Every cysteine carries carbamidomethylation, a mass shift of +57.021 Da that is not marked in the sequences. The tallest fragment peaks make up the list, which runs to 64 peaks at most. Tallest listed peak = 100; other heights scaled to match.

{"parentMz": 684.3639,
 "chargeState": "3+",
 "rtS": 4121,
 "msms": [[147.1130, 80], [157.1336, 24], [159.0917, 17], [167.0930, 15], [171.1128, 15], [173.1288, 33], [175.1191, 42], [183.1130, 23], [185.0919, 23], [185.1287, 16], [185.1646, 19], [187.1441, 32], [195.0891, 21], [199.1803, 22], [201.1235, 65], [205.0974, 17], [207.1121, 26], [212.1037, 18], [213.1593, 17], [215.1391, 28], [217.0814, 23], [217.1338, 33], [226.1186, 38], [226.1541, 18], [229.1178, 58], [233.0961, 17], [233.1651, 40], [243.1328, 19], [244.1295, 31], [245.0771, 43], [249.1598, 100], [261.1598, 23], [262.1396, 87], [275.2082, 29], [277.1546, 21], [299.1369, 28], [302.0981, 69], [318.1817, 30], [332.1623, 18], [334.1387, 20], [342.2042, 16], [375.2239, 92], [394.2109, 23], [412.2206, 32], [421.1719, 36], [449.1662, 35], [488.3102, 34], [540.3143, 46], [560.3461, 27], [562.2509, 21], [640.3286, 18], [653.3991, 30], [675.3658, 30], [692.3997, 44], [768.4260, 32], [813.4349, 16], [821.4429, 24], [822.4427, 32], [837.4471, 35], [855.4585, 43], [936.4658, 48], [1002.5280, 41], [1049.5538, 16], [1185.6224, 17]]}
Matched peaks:
147.1130 → y1
212.1037 → PGG internal
226.1541 → b2
244.1295 → y2-H2O
262.1396 → y2
299.1369 → PGGS internal
302.0981 → DEG internal
318.1817 → GFI internal
334.1387 → EGF internal
342.2042 → LID internal
375.2239 → y3
412.2206 → PGGSL internal
449.1662 → DEGF internal
488.3102 → y4
540.3143 → b6
653.3991 → b7
675.3658 → y6-NH3
692.3997 → y6
768.4260 → b8
821.4429 → y7
837.4471 → b9-H2O
855.4585 → b9
936.4658 → y8
1002.5280 → b10
1049.5538 → y9
Best candidate: KPGGSLIDSFLDEGFILDK
How sure: 0.85
Next best: IPGGSLKDSFLDEGFILDK 0.10
Modified residues: none
Chemical formula: C94H147N21O30
Mass error: +3.7 ppm
Explained intensity: 47%
Cleavages seen: 13 of 18

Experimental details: Digested with trypsin. The fragments were produced by HCD.